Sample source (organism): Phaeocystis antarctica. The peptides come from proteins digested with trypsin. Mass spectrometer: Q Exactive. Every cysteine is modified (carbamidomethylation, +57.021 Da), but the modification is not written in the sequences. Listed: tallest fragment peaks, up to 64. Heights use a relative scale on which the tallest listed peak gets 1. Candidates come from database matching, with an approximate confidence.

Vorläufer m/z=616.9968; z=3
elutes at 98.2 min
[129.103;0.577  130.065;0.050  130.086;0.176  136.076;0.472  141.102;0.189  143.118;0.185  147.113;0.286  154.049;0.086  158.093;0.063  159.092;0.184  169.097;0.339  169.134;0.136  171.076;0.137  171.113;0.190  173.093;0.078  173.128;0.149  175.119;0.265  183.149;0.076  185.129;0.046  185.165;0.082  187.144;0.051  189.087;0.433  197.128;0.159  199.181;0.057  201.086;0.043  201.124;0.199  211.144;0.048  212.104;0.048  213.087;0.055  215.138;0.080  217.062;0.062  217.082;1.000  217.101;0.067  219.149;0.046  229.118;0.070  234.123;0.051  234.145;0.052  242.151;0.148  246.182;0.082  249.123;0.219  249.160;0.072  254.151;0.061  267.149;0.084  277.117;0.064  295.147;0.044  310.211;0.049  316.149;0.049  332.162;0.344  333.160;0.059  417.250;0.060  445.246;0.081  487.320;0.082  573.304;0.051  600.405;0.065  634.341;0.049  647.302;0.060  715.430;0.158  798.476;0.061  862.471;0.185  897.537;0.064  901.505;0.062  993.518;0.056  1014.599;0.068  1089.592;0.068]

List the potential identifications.
- SEVPAYLQVM(+15.99)DIAGLVK: high

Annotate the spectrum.
- b(2), 217.082
- y(1)-H2O, 129.103
- Y immonium, 136.076
- a(2), 189.087
- int. PAY, 332.162
- y(1), 147.113
- y(8), 862.471
- y(1)-NH3, 130.086
- y(7), 715.430
- int. IAG, 242.151
- y(2), 246.182
- y(5), 487.320
- int. PAYL, 445.246
- y(10), 1089.592
- y(6), 600.405
- y(9)-CH4SO, 897.537
- y(8)-CH4SO, 798.476
- b(6), 647.302
- int. PAYLQ, 573.304
- b(3), 316.149

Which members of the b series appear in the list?
b2, b3 and b6.

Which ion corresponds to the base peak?
The peak at m/z 217.082 comes from b(2), that is, the first 2 residues (SE), charge 1+.